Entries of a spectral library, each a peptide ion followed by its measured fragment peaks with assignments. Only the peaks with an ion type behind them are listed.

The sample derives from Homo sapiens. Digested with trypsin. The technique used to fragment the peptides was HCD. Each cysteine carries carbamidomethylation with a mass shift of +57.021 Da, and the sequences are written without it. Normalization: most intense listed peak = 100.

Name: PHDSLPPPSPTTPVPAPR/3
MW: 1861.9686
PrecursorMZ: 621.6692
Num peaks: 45
110.072 5 imm. H
169.135 9 internal-PV-CO
171.114 4 internal-PT-CO
181.098 13 internal-PT-H2O
185.093 7 internal-PS
195.114 5 internal-PP
197.130 5 internal-PV
199.110 7 internal-PT
207.126 4 a2
220.636 4 y4++
235.121 23 b2
253.095 5 internal-HD
255.147 13 y2-NH3
264.137 9 internal-PPS-H2O
272.175 6 y2
282.147 22 internal-PPS
315.158 6 b6-H2O++
324.164 24 b6++
350.149 11 b3
360.217 13 y7-H2O++
372.690 6 b7++
379.202 13 internal-PPPS
419.170 5 b4-H2O
423.237 5 y4-NH3
437.183 7 b4
440.265 60 y4
504.260 6 b10-H2O++
522.271 8 a5
532.257 26 b5-H2O
539.336 5 y5
550.267 39 b5
608.842 16 y12++
629.310 8 b6-H2O
636.389 100 y6
647.319 13 b6
648.361 7 y13-H2O++
737.437 20 y7
838.485 13 y8
910.446 7 b9-H2O
917.529 5 y9-H2O
928.464 10 b9
935.537 21 y9
1022.580 9 y10
1101.613 8 y11-H2O
1119.627 8 y11
Estimated confidence: high, 99%

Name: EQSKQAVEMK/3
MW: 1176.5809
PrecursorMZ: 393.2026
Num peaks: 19
101.072 9 imm. Q
102.056 30 a1
129.103 100 y1-H2O
130.086 36 y1-NH3
147.113 74 y1
240.097 19 b2-H2O
278.153 44 y2
344.181 5 y6-H2O++
389.186 45 y3-H2O
407.196 17 y3
455.225 10 b4-H2O
460.749 7 y8++
472.252 8 internal-QSKQ
506.265 18 y4
577.302 20 y5
583.281 9 b5-H2O
654.321 15 b6-H2O
688.333 6 y6-NH3
705.357 10 y6
Estimated confidence: high, 99%

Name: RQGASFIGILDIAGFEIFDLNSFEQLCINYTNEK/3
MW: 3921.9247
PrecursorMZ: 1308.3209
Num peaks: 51
277.119 7 internal-FE
334.140 8 internal-GFE
390.199 24 y3
399.224 7 internal-GILD
405.177 10 internal-FEQ
413.226 7 b4
491.247 45 y4
518.263 4 internal-FEQL
579.818 16 b11++
636.358 15 b12++
647.327 14 b6
654.311 28 y5
671.878 10 b13++
700.390 12 b14++
732.416 10 a7
751.327 7 y6-NH3
760.411 45 b7
768.353 87 y6
773.923 7 b15++
817.436 15 b8
829.438 7 b16-H2O++
838.443 27 b16++
881.436 27 y7
894.986 8 b17++
902.522 6 a9
930.517 49 b9
1024.444 4 y8-NH3
1026.036 12 b19++
1041.468 100 y8
1043.601 28 b10
1154.551 37 y9
1158.629 48 b11
1183.110 7 b22++
1271.712 43 b12
1282.609 25 y10
1342.750 59 b13
1411.655 32 y11
1546.842 22 b15
1558.721 22 y12
1628.722 7 y13-NH3
1645.754 32 y13
1675.893 21 b16
1742.784 9 y14-NH3
1759.802 33 y14
1788.976 21 b17
1872.877 11 y15
1936.037 12 b18
1987.922 16 y16
2051.057 11 b19
2134.988 17 y17
2164.155 9 b20
Estimated confidence: high, 99%

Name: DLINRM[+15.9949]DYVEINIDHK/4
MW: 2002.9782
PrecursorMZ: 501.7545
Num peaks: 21
102.056 29 imm. E
110.072 10 imm. H
129.103 24 y1-H2O
130.086 11 y1-NH3
136.076 39 imm. Y
147.113 21 y1
200.139 4 internal-IN-CO
201.124 100 a2
228.135 4 internal-IN
229.119 33 b2
266.160 4 y2-H2O
284.173 22 y2
370.208 5 y6++
399.199 8 y3
512.283 9 y4
533.213 4 internal-NRM[+15.9949]D
626.327 16 y5
722.391 4 y6-NH3
739.404 12 y6
868.457 18 y7
1037.470 4 b8
Estimated confidence: high, 99%